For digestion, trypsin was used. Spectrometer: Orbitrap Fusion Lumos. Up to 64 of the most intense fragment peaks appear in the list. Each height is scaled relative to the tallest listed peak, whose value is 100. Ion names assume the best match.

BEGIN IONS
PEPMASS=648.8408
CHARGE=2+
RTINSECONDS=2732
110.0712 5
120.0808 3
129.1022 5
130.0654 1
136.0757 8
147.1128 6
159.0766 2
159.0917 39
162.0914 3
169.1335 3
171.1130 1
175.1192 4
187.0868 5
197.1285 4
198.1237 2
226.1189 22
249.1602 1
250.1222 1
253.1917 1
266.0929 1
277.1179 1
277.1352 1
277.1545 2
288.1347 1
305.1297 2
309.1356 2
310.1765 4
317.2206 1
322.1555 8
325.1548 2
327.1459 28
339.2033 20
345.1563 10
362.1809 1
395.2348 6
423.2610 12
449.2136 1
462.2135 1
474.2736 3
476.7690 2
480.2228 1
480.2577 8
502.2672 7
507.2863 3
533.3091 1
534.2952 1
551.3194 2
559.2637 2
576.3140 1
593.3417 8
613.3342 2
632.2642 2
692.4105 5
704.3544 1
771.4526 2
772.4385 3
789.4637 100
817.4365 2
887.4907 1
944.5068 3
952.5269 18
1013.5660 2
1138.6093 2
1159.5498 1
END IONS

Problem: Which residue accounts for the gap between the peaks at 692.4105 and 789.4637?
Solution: The difference is 97.0532, which corresponds to proline (P), residue mass 97.0528.

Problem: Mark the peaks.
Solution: 175.1192 [y1 +R], 480.2577 [y4 +GTF], 593.3417 [y5 +I], 692.4105 [y6 +V], 789.4637 [y7 +P], 395.2348 [y7^2+], 952.5269 [y8 +Y], 476.7690 [y8^2+], 1138.6093 [y9 +W], 159.0766 [b2 +GT], 345.1563 [b3 +W], 576.3140 [y5-17], 771.4526 [y7-18], 772.4385 [y7-17], 327.1459 [b3-18], 169.1335 [internal PV-28], 171.1130 [internal IG], 197.1285 [internal PV], 288.1347 [internal TW], 120.0808 [Imm-F], 136.0757 [Imm-Y], 159.0917 [Imm-W]

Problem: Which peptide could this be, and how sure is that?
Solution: GTWYPVIGTFR
Probability: 0.99

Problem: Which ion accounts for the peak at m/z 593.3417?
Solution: That's y5 at m/z 593.3417, in other words the last 5 residues (IGTFR), charge 1+.

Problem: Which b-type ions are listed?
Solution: b2 and b3.